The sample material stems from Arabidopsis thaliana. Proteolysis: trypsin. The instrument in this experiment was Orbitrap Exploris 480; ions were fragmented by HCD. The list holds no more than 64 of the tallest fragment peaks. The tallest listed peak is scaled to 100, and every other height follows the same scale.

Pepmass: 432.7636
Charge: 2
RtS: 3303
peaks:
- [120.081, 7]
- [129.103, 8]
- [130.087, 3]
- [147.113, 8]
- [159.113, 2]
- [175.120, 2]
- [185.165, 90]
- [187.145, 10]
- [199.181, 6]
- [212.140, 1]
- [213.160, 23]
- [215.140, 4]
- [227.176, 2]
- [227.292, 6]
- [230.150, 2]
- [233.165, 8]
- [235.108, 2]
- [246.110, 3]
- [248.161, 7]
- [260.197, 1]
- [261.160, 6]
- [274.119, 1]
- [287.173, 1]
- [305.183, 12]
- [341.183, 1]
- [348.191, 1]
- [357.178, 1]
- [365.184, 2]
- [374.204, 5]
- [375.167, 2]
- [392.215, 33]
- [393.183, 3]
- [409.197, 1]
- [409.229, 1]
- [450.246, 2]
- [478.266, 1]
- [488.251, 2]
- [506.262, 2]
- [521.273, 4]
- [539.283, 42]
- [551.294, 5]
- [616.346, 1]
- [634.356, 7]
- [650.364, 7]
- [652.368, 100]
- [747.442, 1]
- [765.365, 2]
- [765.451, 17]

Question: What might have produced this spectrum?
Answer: VIIFSGTK
ID confidence: very strong, 99%
Competing matches: none found

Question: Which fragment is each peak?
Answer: {"147.11": "y1", "248.16": "y2", "305.18": "y3", "392.22": "y4", "539.28": "y5", "652.37": "y6", "765.45": "y7", "213.16": "b2", "129.10": "y1-H2O", "130.09": "y1-NH3", "230.15": "y2-H2O", "287.17": "y3-H2O", "374.20": "y4-H2O", "521.27": "y5-H2O", "634.36": "y6-H2O", "747.44": "y7-H2O", "185.17": "a2", "199.18": "int II-CO", "227.18": "int II", "233.17": "int IF-CO", "235.11": "int FS", "246.11": "int SGT", "261.16": "int IF", "348.19": "int IFS", "120.08": "immonium F"}

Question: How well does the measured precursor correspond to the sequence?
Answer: The error is +1.1 ppm, given a calculated m/z of 432.7631.